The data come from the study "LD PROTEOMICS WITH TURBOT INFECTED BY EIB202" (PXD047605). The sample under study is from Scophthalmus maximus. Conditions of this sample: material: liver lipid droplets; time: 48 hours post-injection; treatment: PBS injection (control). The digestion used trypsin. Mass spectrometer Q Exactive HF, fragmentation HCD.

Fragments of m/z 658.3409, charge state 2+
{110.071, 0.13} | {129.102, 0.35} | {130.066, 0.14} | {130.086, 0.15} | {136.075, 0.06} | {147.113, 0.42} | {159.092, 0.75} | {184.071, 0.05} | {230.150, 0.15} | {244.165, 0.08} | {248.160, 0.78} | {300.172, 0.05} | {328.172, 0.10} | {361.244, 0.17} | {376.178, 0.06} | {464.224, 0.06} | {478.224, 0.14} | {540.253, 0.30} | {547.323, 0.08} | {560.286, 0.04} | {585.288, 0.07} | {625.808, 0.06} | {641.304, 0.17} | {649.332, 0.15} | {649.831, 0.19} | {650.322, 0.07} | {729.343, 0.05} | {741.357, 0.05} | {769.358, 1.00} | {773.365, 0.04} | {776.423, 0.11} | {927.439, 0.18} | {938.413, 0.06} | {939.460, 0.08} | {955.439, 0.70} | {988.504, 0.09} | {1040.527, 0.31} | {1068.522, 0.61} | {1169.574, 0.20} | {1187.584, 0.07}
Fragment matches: 147.113 [y(1) +K], 248.160 [y(2) +T], 361.244 [y(3) +I], 547.323 [y(4) +W], 776.423 [y(6) +TQ], 988.504 [y(8) +PD], 328.172 [b(2) +(+57.02)-RN], 540.253 [b(4) +PD], 641.304 [b(5) +T], 769.358 [b(6) +Q], 955.439 [b(7) +W], 478.224 [b(7)++], 1068.522 [b(8) +I], 1169.574 [b(9) +T], 585.288 [b(9)++], 129.102 [y(1)-H2O], 130.086 [y(1)-NH3], 230.150 [y(2)-H2O], 376.178 [b(6)-H2O++], 938.413 [b(7)-NH3], 927.439 [a(7)], 1040.527 [a(8)], 649.332 [prec-H2O++], 649.831 [prec-NH3++], 300.172 [internal WI], 741.357 [internal PDTQWI], 159.092 [Imm-W]
First choice: (+57.02)-RNPDTQWITK
Chance of being right: 0.70
Next best: anything else (prob. 0.30)